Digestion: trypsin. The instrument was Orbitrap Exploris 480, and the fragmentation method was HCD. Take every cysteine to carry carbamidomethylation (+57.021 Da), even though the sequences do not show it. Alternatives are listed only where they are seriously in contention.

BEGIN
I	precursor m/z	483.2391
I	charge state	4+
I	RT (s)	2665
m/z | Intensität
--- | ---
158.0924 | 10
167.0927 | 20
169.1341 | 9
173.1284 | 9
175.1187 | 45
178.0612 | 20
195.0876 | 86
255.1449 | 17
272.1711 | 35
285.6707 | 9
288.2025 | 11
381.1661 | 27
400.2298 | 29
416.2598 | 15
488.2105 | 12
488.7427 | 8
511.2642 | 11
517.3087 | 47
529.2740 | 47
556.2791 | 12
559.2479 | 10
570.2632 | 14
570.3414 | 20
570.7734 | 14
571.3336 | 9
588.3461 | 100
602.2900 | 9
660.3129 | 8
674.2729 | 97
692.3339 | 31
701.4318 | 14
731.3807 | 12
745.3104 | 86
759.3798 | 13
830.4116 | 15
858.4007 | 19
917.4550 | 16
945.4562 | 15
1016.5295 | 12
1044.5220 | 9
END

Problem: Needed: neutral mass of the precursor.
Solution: In daltons, 1928.927, from (m/z − 1.00728) × 4.

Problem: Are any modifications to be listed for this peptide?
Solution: None to report.

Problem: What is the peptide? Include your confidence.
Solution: GHWVGERPGYVYEQPR - 0.99

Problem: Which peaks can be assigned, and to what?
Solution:
195.0876 b2
529.2740 y4
175.1187 y1
272.1711 y2
692.3339 y5
400.2298 y3
381.1661 b3
167.0927 a2
255.1449 y2-NH3
511.2642 y4-H2O
158.0924 y1-NH3
488.7427 b9++
Probably co-isolated: SRDEADALATQIR (3+), giving y2 288.2025, y3 416.2598, b4 488.2105, y4 517.3087, b5 559.2479, y5 588.3461, b6 674.2729, y6 701.4318, b7 745.3104